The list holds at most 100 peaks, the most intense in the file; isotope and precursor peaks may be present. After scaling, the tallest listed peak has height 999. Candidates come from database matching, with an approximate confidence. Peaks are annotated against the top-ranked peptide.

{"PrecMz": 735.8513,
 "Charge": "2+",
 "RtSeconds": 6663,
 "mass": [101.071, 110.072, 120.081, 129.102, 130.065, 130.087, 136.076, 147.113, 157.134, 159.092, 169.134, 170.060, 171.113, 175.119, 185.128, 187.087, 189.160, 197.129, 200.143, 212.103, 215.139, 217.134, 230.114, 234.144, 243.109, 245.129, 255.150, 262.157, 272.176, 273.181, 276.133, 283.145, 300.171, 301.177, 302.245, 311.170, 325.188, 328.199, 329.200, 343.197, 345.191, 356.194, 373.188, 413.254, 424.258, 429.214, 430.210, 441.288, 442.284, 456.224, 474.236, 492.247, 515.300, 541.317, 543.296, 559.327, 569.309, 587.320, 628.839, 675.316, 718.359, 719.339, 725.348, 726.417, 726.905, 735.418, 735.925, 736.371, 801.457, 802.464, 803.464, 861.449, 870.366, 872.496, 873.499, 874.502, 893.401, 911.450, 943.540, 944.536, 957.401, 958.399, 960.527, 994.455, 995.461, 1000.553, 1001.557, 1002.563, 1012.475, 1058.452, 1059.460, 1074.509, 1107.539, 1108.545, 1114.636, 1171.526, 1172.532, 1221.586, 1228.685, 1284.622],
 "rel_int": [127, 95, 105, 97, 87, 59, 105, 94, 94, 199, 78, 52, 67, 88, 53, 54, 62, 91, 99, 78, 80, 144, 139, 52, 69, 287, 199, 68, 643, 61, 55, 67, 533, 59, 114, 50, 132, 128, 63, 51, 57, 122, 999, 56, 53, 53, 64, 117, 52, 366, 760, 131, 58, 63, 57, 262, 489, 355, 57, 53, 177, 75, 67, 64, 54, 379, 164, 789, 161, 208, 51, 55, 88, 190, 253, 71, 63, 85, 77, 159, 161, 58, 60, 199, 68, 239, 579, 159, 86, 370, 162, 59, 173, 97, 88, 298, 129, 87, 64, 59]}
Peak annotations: [(147.113, "y1"), (870.366, "y7"), (957.401, "y8"), (1058.452, "y9"), (1171.526, "y10"), (1284.622, "y11"), (300.171, "b2"), (413.254, "b3"), (129.102, "y1-H2O"), (130.087, "y1-NH3"), (719.339, "y6-CH4SO"), (893.401, "y8-CH4SO"), (994.455, "y9-CH4SO"), (1107.539, "y10-CH4SO"), (272.176, "a2"), (159.092, "Imm-W"), (273.181, "a2+i"), (301.177, "b2+i"), (958.399, "y8+i"), (995.461, "y9-CH4SO+i"), (1059.460, "y9+i"), (1108.545, "y10-CH4SO+i"), (1172.532, "y10+i")]
Possible identities:
#1 WLITSSM(ox)DC(cam)TIK, very high, 99%
Modified residues: oxidation on M7 and carbamidomethylation on C9
Precursor neutral mass: 1469.688 Da
Further peaks fit a co-eluting peptide: LGAGGLGAAGSIQAAVR [z=2] - b2 171.113, y1 175.119, b5 356.194, y8 801.457, y9 872.496, y11 1000.553

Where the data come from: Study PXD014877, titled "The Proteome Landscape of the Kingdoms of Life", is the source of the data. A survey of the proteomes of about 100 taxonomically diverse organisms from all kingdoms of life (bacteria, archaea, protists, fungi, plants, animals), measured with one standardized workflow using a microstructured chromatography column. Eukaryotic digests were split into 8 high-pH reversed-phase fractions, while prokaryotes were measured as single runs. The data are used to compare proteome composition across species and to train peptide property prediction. Recorded for this sample: organism: Gallus gallus; fraction: high-pH fraction 7. Proteins were subjected to digestion with trypsin. Acquired on Q Exactive with HCD.